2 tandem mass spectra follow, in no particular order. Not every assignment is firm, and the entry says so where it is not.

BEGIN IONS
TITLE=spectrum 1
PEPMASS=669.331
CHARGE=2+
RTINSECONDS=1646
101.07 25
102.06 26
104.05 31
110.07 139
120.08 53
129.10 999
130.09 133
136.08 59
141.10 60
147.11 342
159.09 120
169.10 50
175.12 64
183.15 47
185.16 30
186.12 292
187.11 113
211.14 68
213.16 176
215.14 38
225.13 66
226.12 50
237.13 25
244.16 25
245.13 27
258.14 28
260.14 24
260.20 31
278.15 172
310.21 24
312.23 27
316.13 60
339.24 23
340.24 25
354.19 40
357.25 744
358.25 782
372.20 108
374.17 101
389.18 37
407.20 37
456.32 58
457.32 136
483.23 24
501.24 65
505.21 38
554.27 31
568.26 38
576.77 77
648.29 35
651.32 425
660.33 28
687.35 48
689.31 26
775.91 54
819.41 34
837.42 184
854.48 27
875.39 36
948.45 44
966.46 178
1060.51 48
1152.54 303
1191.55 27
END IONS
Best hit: GKWEK[+58.0055]PFEMK
Estimated probability: 75%
Alternatives: -
Fragment ions: y1-H2O = 129.10, y5 = 651.32, y1 = 147.11, y8 = 1152.54, b2 = 186.12, y6 = 837.42, y7 = 966.46, y2 = 278.15, y1-NH3 = 130.09, W immonium = 159.09, b3 = 372.20, internal PFE = 374.17, y8^2 = 576.77, b4 = 501.24, internal WE = 316.13, F immonium = 120.08, b2-NH3 = 169.10, b5 = 687.35, b8 = 1060.51, y7-H2O = 948.45, b3-H2O = 354.19, y8-NH3^2 = 568.26, internal PFEM = 505.21, y3-H2O = 389.18, y3 = 407.20, y6-H2O = 819.41, y4 = 554.27, M immonium = 104.05, parent-H2O^2 = 660.33, internal PF = 245.13, b9 = 1191.55, E immonium = 102.06, b4-H2O = 483.23, y2-H2O = 260.14

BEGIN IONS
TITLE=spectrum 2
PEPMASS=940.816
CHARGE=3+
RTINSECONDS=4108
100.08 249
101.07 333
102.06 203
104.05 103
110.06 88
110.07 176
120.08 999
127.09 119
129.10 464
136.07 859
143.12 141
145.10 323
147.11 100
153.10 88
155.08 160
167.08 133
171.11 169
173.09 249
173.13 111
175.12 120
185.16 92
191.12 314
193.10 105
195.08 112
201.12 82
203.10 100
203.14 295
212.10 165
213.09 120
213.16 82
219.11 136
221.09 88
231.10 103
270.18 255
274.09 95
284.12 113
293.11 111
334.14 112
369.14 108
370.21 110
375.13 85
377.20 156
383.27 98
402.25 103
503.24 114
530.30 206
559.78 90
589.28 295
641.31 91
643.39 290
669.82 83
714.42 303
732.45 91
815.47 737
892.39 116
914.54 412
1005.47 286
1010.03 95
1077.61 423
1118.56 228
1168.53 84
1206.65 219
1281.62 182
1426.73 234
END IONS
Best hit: IPSK[+57.0215]MDFELYLGYEYVTALQNLR
Estimated probability: 40%
Alternatives: [+57.0215]-IPSKMDFELYLGYEYVTALQNLR [25%]; IPSKMDFE[+57.0215]LYLGYEYVTALQNLR [10%]; IPSKMD[+57.0215]FELYLGYEYVTALQNLR [5%]
These differ only in where the modification sits.
Fragment ions (first sequence): F immonium = 120.08, Y immonium = 136.07, y7 = 815.47, y9 = 1077.61, y8 = 914.54, Q immonium = 101.07, internal TA-CO = 145.10, y6 = 714.42, y5 = 643.39, b8 = 1005.47, a3 = 270.18, internal TA = 173.09, y12 = 1426.73, b9 = 1118.56, y10 = 1206.65, y4 = 530.30, E immonium = 102.06, b10 = 1281.62, internal LG = 171.11, internal TA-H2O = 155.08, internal LG-CO = 143.12, y1 = 175.12, b8^2 = 503.24, internal YE = 293.11, internal VT-CO = 173.13, internal PSK[+57.0215] = 370.21, internal GY-CO = 193.10, y3 = 402.25, M immonium = 104.05, b10^2 = 641.31, b9^2 = 559.78, internal GY = 221.09, internal VT = 201.12

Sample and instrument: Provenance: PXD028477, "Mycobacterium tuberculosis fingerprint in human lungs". Organisms in this study: Homo sapiens and Mycobacterium tuberculosis H37Rv. EBC lyophilised; 35 µg protein in 5% SDS, TCEP/chloroacetamide, S-Trap trypsin digestion; nanoLC C18 50 cm, 60 min gradient, Q Exactive HF-X DDA top12 HCD; Mascot search against human and M. tuberculosis H37Rv. Conditions of this sample: material: exhaled breath condensate; extract: total protein, trypsin digest. The proteins underwent trypsin digestion. Instrument of acquisition: Q Exactive HF-X.